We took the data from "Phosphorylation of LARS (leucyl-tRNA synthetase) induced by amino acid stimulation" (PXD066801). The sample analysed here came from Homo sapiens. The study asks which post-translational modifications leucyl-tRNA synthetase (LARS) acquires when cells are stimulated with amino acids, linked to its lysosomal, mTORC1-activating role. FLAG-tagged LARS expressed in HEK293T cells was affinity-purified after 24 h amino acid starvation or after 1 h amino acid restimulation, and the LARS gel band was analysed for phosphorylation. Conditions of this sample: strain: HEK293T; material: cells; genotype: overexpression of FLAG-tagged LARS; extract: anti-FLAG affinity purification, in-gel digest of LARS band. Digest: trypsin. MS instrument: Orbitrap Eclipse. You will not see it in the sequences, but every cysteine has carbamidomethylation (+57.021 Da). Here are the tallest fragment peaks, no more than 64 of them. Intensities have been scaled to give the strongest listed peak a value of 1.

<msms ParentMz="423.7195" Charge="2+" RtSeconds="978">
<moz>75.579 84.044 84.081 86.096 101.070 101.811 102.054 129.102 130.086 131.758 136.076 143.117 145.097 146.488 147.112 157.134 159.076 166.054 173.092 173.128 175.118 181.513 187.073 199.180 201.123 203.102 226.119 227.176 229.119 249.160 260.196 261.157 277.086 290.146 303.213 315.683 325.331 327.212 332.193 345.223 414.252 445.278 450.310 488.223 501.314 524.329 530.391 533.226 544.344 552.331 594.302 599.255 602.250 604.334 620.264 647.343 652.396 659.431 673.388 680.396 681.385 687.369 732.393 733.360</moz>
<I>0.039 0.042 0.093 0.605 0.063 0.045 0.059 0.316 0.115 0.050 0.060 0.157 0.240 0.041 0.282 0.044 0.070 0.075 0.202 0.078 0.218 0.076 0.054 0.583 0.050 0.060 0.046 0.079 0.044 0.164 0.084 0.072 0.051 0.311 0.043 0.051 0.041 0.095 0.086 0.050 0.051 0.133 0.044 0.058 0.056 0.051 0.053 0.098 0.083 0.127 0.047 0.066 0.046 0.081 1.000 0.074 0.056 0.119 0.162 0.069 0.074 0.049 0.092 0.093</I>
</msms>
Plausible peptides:
1) LLDNTDR (0.75)
2) none of these (0.25)
Measured neutral mass: 845.424 Da
Peak annotations: y(1) +R 175.118; y(2) +D 290.146; y(5) +DNT 620.264; b(2) +LL 227.176; y(5)-H2O 602.250; a(2) 199.180; imm(L/I) 86.096
Looks chimeric with: TAEVLANK [z=2] - y(1) 147.112; b(2) 173.092; y(2) 261.157; y(3) 332.193; y(4) 445.278; y(5) 544.344; y(6) 673.388